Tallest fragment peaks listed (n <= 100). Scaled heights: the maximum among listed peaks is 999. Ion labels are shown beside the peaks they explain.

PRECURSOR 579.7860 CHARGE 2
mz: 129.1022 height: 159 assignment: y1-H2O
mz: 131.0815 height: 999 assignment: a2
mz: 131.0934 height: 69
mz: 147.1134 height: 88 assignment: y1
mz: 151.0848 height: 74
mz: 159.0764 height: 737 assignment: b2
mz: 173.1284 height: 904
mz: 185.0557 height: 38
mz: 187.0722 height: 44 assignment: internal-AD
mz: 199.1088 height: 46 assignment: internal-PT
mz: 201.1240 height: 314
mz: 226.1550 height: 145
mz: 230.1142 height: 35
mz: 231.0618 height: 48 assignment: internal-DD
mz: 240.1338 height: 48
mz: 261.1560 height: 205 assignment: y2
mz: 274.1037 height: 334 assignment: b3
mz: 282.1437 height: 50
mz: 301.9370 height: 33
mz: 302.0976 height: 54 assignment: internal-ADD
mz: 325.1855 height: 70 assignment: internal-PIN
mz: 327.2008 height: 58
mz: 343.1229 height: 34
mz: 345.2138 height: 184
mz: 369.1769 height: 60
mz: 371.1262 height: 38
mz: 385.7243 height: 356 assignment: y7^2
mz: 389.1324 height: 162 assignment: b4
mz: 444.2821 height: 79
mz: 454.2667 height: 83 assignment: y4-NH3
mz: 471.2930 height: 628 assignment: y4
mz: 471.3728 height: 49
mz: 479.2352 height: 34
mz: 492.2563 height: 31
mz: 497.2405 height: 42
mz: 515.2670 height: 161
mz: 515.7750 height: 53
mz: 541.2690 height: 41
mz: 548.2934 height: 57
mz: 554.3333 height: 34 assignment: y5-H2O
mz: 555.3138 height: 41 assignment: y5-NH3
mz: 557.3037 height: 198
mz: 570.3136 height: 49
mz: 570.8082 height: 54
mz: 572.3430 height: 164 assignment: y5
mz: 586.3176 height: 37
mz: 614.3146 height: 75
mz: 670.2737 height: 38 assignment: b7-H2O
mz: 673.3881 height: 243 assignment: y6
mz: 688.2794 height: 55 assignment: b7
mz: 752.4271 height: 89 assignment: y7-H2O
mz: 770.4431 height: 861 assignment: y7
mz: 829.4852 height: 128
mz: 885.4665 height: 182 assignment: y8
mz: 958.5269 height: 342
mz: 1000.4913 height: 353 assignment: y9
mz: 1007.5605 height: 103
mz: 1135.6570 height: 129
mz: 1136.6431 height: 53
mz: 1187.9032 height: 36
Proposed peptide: SADDPTTPINK
Reliability: 99%
Mods: none
Formula: C48H79N13O20
Theoretical neutral mass: 1157.5564 Da
Explained intensity: 61%
Backbone bonds with an ion: 8 of 10
Protein match: Medium-chain specific acyl-CoA dehydrogenase, mitochondrial (RvY_09008-1, A0A1D1V7U5)
Position in protein: 215-225
Organism: Ramazzottius varieornatus

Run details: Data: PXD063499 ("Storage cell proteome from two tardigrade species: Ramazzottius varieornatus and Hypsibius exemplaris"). Species listed for the study: Ramazzottius varieornatus and Hypsibius exemplaris. Protease for the digest: trypsin. Instrument and fragmentation method: Orbitrap Exploris 480, HCD.